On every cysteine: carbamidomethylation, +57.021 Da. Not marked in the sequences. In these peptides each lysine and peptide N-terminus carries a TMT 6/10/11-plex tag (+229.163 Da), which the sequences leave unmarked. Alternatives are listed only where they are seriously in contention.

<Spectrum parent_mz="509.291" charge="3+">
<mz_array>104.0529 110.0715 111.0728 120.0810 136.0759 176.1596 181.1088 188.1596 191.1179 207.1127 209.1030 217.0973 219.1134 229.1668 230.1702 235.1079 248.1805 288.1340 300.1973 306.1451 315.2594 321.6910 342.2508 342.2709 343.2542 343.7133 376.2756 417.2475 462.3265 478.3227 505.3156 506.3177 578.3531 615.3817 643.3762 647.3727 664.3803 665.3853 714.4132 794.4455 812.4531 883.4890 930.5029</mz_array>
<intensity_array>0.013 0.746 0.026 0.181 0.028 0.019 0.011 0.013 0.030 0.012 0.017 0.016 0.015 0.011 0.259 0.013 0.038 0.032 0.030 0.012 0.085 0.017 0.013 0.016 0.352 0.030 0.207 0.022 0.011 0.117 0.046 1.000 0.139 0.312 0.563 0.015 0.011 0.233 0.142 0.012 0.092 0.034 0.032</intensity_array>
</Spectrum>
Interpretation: LYHAFSAMK (prob. 99%)
Mods: only the fixed ones; Bond coverage: 7 of 8; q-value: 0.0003; Precursor neutral mass: 1524.851 Da; Residues whose order the peaks leave open: A7-M8
Labelled peaks: {"376.2756": "y1+", "578.3531": "y3+", "665.3853": "y4+", "812.4531": "y5+", "883.4890": "y6+", "343.2542": "b1+", "506.3177": "b2+", "643.3762": "b3+", "714.4132": "b4+", "647.3727": "y4-H2O+", "794.4455": "y5-H2O+", "930.5029": "b6-H2O+", "315.2594": "a1+", "478.3227": "a2+", "615.3817": "a3+", "181.1088": "int. HA-CO", "191.1179": "int. AF-CO", "207.1127": "int. FS-CO", "209.1030": "int. HA", "217.0973": "int. FS-H2O", "219.1134": "int. AF", "235.1079": "int. FS", "288.1340": "int. AFS-H2O", "306.1451": "int. AFS", "104.0529": "imm. M", "110.0715": "imm. H", "120.0810": "imm. F", "136.0759": "imm. Y", "230.1702": "tag ion"}

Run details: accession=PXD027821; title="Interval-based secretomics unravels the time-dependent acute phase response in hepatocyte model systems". In terms of species, the sample is from Homo sapiens. The digesting enzyme was trypsin. Instrument used: Q Exactive.